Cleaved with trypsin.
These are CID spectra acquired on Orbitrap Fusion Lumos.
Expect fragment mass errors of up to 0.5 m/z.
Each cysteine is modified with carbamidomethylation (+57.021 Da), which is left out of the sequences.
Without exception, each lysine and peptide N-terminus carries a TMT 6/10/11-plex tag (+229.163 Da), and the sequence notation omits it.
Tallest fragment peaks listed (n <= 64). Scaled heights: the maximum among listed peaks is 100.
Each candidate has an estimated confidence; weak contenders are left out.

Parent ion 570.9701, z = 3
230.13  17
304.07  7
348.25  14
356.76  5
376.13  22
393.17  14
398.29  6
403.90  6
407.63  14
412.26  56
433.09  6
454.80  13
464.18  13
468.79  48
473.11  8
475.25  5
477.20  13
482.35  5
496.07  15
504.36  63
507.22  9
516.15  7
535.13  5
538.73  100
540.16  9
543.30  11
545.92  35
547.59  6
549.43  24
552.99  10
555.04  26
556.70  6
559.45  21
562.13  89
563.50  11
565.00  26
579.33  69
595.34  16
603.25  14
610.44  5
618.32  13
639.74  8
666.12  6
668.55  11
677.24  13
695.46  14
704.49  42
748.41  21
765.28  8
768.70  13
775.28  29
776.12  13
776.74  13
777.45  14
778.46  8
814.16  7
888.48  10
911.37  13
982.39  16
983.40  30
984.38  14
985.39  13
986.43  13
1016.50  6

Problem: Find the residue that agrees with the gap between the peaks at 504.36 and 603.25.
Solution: They sit 98.89 apart, and that matches valine (V) (residue mass 99.07).

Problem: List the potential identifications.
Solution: EHAQQLATVAEER
Confidence: 99%
Other possibilities: none close

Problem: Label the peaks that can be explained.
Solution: {"y2": 304.07, "b4^2": 348.25, "b5^2": 412.26, "y3": 433.09, "b6^2": 468.79, "y4": 504.36, "b8-H2O^2": 545.92, "b3-H2O": 549.43, "b8^2": 555.04, "y5": 603.25, "b4": 695.46, "y6 or b11^2": 704.49, "y7": 775.28, "y7 13C": 776.12, "y8": 888.48, "y9": 1016.50}

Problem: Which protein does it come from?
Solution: Nuclear mitotic apparatus protein 1 (NUMA1, A0A8D1JMW0), residues 579 to 591.

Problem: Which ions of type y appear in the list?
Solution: y2, y3, y4, y5, y7, y8 and y9.